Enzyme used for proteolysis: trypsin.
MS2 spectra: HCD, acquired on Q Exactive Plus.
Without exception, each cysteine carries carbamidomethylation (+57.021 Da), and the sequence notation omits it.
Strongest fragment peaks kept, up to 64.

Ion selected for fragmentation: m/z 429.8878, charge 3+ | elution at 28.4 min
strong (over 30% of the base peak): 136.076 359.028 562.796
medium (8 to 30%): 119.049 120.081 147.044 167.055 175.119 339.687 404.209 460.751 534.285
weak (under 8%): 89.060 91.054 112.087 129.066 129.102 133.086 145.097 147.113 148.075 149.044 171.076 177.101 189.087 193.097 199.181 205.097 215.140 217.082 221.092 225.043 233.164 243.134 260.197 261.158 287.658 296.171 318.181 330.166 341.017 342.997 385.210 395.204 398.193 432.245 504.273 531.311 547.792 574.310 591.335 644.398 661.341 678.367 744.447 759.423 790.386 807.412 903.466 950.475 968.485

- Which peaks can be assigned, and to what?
  y1 (175.119), y4 (591.335), y4++ (296.171), y5 (678.367), y5++ (339.687), y6 (807.412), y6++ (404.209), y7++ (460.751), y8++ (534.285), y9++ (562.796), b2 (221.092), y4-NH3 (574.310), y4-NH3++ (287.658), y5-NH3 (661.341), y6-NH3 (790.386), y6-H2O++ (395.204), y7-NH3 (903.466), a2 (193.097), GF-CO internal (177.101), GF internal (205.097), IE-CO internal (215.140), FI-CO internal (233.164), IE internal (243.134), FI internal (261.158), GFI internal (318.181), R-NH3 immonium (112.087), F immonium (120.081), Y immonium (136.076)

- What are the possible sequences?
  * YGFIESPYRR (prob. 99%)
Looks chimeric with: TDLVGDLK, 2+, precursor 430.74. Ions: y1 (147.113), b2 (217.082), y2 (260.197), b3 (330.166), y4 (432.245), y5 (531.311), y6 (644.398), y7 (759.423)